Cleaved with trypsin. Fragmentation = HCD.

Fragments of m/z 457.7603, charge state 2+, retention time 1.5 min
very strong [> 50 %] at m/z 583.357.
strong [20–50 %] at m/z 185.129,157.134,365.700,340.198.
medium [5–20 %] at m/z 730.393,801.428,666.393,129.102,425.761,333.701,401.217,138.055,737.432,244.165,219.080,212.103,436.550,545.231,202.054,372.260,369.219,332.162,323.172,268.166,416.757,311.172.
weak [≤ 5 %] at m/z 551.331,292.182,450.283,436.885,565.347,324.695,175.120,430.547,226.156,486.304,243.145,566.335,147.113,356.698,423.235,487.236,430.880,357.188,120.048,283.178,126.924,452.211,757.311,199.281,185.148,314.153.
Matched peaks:
147.11 y1
244.17 y2
372.26 y3
486.30 y4
583.36 y5
292.18 y5++
730.39 y6
365.70 y6++
801.43 y7
401.22 y7++
185.13 b2
332.16 b3
129.10 y1-H2O
226.16 y2-H2O
566.34 y5-NH3
666.39 y6-CH4SO
333.70 y6-CH4SO++
357.19 y6-NH3++
737.43 y7-CH4SO
369.22 y7-CH4SO++
268.17 b3-CH4SO
314.15 b3-H2O
157.13 a2
425.76 prec-CH4SO++
212.10 int PN
219.08 int AM(ox)
243.15 int NK
340.20 int PNK
487.24 int M(ox)PNK
Likeliest peptide: IAM(ox)PNKPK
Match probability: 99%
Molecular formula: C40H71N11O11S
Theoretical neutral mass: 913.5055 Da
Matched intensity: 80%
Measured neutral mass: 913.506 Da